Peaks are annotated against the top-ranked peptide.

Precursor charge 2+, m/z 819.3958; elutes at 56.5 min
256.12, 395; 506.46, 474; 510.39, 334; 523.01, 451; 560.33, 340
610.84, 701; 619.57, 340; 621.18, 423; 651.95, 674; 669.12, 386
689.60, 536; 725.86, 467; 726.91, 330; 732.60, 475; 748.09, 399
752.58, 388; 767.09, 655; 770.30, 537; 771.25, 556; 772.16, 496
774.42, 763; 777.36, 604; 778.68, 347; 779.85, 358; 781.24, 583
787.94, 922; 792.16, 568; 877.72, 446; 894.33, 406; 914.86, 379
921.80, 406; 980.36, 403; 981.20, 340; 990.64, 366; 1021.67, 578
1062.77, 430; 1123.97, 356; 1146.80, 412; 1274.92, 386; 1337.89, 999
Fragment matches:
* 506.46 = y4+
* 619.57 = y5+
* 732.60 = y6+
* 1337.89 = y11+
Candidate sequences:
- HYEEM(+15.99)TVLLTETR (confidence 0.90)
Chemical formula: C70H112N18O25S
Theoretical neutral mass: 1636.7767 Da
Precursor mass error: +0.2 ppm
Cleavages seen: 4 of 12
Order taken from the database: H1-Y2, E3-V7, T10-R13

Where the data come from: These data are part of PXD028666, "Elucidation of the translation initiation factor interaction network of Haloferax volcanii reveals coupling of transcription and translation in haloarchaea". The sample comes from Haloferax volcanii. Conditions of this sample: material: cytoplasmic extract, nickel affinity eluate; extract: His6-tag co-affinity isolation, tryptic digest. The proteins underwent trypsin digestion. Spectra were recorded on LTQ Orbitrap Velos using CID fragmentation. MS2 resolution: low (0.5 m/z tolerance).